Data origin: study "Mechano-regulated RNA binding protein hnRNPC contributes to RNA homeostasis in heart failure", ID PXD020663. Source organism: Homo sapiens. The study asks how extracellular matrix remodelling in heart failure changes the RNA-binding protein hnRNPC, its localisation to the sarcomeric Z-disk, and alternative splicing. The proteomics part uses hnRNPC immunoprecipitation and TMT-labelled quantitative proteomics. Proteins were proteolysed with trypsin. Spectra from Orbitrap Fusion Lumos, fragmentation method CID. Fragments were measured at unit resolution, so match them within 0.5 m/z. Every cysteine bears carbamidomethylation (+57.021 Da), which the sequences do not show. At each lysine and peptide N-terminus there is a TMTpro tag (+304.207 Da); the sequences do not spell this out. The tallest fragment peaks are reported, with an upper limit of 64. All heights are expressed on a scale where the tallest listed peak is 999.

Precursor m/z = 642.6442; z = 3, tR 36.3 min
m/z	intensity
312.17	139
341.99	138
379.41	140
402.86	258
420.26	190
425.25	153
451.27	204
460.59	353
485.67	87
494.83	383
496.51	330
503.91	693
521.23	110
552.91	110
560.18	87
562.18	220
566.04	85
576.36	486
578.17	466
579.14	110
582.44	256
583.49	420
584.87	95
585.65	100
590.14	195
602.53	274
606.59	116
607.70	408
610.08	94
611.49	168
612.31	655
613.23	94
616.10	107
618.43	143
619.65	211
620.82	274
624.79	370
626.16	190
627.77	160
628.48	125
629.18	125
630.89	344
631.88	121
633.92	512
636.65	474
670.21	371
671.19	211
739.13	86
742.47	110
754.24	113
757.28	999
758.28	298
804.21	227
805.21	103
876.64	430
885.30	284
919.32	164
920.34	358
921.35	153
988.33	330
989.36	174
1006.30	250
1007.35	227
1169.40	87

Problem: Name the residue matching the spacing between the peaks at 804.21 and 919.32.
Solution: A gap of 115.11 fits aspartate (D), residue mass 115.03.

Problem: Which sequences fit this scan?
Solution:
1. DTGPEDSYSSSAIHR (0.99)

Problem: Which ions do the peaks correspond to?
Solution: 312.17 -> y2+, 425.25 -> y3+, 670.21 -> y6+, 757.28 -> y7+, 379.41 -> y7++, 920.34 -> y8+, 460.59 -> y8++, 562.18 -> y10++, 626.16 -> y11++, 754.24 -> y14++, 420.26 -> b1+, 521.23 -> b2+, 578.17 -> b3+, 804.21 -> b5+, 919.32 -> b6+, 1006.30 -> b7+, 1169.40 -> b8+, 585.65 -> b8++, 629.18 -> b9++, 876.64 -> b14++, 560.18 -> b3-H2O+, 494.83 -> b7-H2O++, 576.36 -> b8-H2O++, 619.65 -> b9-H2O++, 742.47 -> b12-H2O++, 503.91 -> b7++ or y9++, 636.65 -> parent-H2O+++, 579.14 -> b3+ 13C, 671.19 -> y6+ 13C, 758.28 -> y7+ 13C, 805.21 -> b5+ 13C, 921.35 -> y8+ 13C

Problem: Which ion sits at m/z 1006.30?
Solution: At m/z 1006.30 the ion is b7+, which denotes the first 7 residues (DTGPEDS), charge 1+.